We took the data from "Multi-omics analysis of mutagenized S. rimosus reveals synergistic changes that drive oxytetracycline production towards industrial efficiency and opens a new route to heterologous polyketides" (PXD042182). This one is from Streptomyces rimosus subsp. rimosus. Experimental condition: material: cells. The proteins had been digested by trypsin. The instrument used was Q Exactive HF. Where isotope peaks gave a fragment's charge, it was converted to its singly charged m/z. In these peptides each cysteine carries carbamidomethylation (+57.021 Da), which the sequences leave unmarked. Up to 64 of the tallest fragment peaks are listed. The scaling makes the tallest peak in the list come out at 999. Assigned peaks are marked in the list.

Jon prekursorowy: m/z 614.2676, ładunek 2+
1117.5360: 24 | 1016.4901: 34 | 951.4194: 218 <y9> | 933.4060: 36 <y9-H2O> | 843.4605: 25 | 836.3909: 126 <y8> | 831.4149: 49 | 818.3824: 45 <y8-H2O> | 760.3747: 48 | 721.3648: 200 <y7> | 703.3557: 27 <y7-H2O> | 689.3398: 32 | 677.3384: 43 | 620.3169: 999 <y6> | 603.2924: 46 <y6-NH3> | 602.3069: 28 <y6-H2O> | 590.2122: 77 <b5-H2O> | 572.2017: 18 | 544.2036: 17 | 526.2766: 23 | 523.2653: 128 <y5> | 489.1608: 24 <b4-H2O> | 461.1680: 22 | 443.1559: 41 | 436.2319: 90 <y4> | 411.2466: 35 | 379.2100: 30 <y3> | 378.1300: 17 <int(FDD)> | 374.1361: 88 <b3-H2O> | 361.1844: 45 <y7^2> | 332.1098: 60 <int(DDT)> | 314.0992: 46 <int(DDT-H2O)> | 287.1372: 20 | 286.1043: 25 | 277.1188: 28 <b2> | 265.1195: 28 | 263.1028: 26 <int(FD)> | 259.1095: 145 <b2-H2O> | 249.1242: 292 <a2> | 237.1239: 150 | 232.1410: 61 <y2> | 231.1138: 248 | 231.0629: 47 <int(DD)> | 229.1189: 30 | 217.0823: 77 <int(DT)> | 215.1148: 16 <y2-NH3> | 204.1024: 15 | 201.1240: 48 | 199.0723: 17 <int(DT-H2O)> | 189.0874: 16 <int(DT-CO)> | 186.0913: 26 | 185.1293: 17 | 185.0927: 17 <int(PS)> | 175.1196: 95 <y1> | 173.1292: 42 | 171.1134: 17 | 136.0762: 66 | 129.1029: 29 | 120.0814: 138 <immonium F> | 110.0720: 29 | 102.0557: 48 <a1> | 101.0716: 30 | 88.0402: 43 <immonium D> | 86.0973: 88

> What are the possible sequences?
EFDDTPSGFGR
Conf.: secure, 99%

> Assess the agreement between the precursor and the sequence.
A theoretical m/z of 614.2675 puts the error at +0.2 ppm.

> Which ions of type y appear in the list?
y1, y2, y3, y4, y5, y6, y7, y8 and y9.

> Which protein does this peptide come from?
Transcription termination/antitermination protein NusA (nusA, A0ABY3Z2B0), residues 74 to 84.

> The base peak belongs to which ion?
For m/z 620.3169, the assignment is y6: the last 6 residues (PSGFGR), charge 1+.